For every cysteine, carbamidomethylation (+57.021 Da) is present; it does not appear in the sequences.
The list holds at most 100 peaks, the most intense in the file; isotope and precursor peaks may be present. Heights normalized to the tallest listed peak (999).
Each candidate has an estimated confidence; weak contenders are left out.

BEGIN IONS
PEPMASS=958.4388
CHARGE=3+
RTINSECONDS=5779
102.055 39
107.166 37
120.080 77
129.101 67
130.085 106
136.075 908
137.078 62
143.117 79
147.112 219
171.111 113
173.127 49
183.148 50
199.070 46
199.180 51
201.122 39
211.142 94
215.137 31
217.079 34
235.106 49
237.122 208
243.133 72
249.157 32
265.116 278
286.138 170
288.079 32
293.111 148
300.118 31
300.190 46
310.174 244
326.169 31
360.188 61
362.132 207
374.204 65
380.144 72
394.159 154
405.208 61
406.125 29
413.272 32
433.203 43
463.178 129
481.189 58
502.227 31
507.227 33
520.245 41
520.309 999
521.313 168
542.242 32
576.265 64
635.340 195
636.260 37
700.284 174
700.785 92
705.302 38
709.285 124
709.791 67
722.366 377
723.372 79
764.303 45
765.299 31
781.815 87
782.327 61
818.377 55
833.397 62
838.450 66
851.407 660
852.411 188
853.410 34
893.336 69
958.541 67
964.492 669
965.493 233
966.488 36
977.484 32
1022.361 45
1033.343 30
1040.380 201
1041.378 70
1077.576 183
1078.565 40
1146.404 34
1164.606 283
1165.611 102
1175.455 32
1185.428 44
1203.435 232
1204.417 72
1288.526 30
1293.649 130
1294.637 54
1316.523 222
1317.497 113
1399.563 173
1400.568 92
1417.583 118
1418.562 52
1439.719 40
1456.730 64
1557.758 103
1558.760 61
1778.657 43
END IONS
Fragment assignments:
mz,ion
147.11,y1 +K
310.17,y2 +Y
520.31,y4 +PL
635.34,y5 +D
722.37,y6 +S
851.41,y7 +E
964.49,y8 +L
1077.58,y9 +L
1164.61,y10 +S
1293.65,y11 +E
1557.76,y13 +TY
171.11,b2 +VA
286.14,b3 +D
433.20,b4 +F
764.30,b7 +SDE
1040.38,b9 +EM(ox)
1203.44,b10 +Y
1316.52,b11 +I
1417.58,b12 +T
129.10,y1-H2O
130.09,y1-NH3
833.40,y7-H2O
502.23,b5-H2O
1022.36,b9-H2O
1185.43,b10-H2O
1399.56,b12-H2O
143.12,a2
405.21,a4
1175.46,a10
1288.53,a11
173.13,internal SL-CO
183.15,internal PL-CO
199.07,internal ES-H2O
201.12,internal SL
211.14,internal PL
215.14,internal IT
217.08,internal ES
235.11,internal FS
237.12,internal TY-CO
243.13,internal LE
265.12,internal TY
293.11,internal YE
300.12,internal SDP
326.17,internal DPL
362.13,internal YES-H2O
374.20,internal PLY
380.14,internal YES
394.16,internal TYE
406.13,internal EEM(ox)
481.19,internal TYES
102.06,imm E
120.08,imm F
136.08,imm Y
137.08,imm Y 13C
521.31,y4 13C
723.37,y6 13C
765.30,b7 13C
852.41,y7 13C
853.41,y7 13C2
965.49,y8 13C
966.49,y8 13C2
1041.38,b9 13C
1165.61,y10 13C
1400.57,b12-H2O 13C
1558.76,y13 13C
Candidate: VADFSDEEM(ox)YITYESLLESDPLYK
Confidence: 0.99
Competing matches: -
Modified residues: oxidation on M9
Calculated monoisotopic mass: 2872.2888 Da
Bonds covered: 18 of 23
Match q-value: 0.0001
Measured neutral mass: 2872.295 Da

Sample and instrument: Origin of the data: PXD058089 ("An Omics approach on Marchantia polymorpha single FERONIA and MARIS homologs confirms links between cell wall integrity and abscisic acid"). Material from Marchantia polymorpha was analysed. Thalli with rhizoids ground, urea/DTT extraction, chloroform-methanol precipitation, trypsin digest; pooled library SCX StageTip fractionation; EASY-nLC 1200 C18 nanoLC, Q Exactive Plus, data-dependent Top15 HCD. The peptides come from proteins digested with trypsin. The measurements used Q Exactive Plus as the mass spectrometer and HCD for fragmentation.